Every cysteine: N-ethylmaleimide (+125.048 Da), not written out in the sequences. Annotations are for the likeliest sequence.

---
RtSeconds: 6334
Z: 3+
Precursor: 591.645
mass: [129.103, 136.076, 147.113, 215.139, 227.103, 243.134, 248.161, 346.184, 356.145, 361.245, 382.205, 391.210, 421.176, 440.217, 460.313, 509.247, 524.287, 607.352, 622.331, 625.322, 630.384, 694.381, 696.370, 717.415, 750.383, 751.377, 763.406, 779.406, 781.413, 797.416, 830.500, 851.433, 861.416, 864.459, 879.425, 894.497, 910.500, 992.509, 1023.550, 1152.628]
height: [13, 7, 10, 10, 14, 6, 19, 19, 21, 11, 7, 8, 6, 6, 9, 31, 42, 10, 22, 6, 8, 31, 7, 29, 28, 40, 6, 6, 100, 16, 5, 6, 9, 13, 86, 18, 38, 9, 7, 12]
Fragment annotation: 129.103: y1-H2O, 147.113: y1, 215.139: internal LT, 227.103: internal PE, 243.134: internal EI, 248.161: y2, 356.145: internal PEE, 361.245: y3, 382.205: y7-H2O^2, 391.210: y7^2, 421.176: internal SSM[Oxidation]V, 440.217: b7^2, 460.313: y4, 524.287: b4, 607.352: y5, 625.322: y11^2, 630.384: y6-CH4SO, 694.381: y6, 717.415: y7-CH4SO, 750.383: b6, 763.406: y7-H2O, 781.413: y7, 830.500: y8-CH4SO, 851.433: a7, 861.416: b7-H2O, 879.425: b7, 894.497: y8, 992.509: b8
Proposed peptide: KTFFPEEISSM[Oxidation]VLTK (prob. 0.99)
Modified residues: oxidation on M11
Chemical formula: C81H129N17O25S
Cleavages seen: 10 of 14
Protein: Heat shock 70 kDa protein cognate 4 (Hsc70-4, P11147)
Protein positions: 112-126
Protein's organism: Drosophila melanogaster
Residues the ladder does not order: K1-F4, P5-E6
Another precursor seems to contribute: LVRPDDTLIELYGNR (3+, m/z 591.99): 346.184: y3, 509.247: y4, 622.331: y5, 696.370: b6, 751.377: y6, 797.416: b7, 864.459: y7, 910.500: b8, 1152.628: b10

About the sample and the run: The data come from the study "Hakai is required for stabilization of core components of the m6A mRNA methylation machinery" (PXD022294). The sample was taken from Drosophila melanogaster. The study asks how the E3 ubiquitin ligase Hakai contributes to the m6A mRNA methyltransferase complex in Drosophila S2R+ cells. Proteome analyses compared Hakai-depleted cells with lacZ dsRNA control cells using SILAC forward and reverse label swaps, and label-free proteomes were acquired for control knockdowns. Recorded for this sample: strain: S2R+; material: cells; silac mix: Hakai knockdown (heavy) vs lacZ control knockdown (light), forward. Digested with trypsin. MS/MS on Q Exactive Plus, fragmentation by HCD.